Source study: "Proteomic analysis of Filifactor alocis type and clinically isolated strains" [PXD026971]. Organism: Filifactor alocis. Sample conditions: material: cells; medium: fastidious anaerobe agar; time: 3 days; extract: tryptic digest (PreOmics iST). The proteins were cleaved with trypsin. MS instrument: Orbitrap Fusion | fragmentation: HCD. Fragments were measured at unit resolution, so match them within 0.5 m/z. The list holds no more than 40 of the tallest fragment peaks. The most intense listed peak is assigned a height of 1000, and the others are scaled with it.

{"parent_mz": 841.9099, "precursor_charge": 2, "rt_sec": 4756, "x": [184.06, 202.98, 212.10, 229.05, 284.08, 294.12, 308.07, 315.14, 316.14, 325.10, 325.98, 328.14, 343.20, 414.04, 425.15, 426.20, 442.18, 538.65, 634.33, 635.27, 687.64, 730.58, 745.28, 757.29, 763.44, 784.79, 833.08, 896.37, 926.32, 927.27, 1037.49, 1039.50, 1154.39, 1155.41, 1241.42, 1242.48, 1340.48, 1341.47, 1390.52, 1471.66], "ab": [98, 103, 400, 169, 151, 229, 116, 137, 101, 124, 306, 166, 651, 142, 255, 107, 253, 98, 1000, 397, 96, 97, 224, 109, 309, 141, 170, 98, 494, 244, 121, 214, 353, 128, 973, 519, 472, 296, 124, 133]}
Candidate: NPMVSDLYEPGSVFK
Probability correct: 99%
Close rivals: none
PTMs: none
Error: +1.8 ppm
Share of listed intensity explained: 85%
Source protein: Stage V sporulation protein D (HMPREF0389_00303, D6GRU7)
Position in protein: 319-333
Organism: Filifactor alocis
Neutral mass: 1681.805 Da
Residues the ladder does not order: P10-V13, F14-K15
Annotated peaks:
294.12 → y2 +FK
634.33 → y6
763.44 → y7 +E
926.32 → y8 +Y
1039.50 → y9 +L
1154.39 → y10 +D
1241.42 → y11 +S
1340.48 → y12 +V
1471.66 → y13 +M
784.79 → y14^2+ +P
212.10 → b2 +NP
343.20 → b3 +M
442.18 → b4 +V
757.29 → b7 +SDL
745.28 → y7-H2O
325.10 → b3-H2O
325.98 → b3-NH3
425.15 → b4-NH3
184.06 → a2
315.14 → a3
414.04 → a4
833.08 → precursor-H2O^2+
635.27 → y6 M+1
927.27 → y8 M+1
1155.41 → y10 M+1
1242.48 → y11 M+1
1341.47 → y12 M+1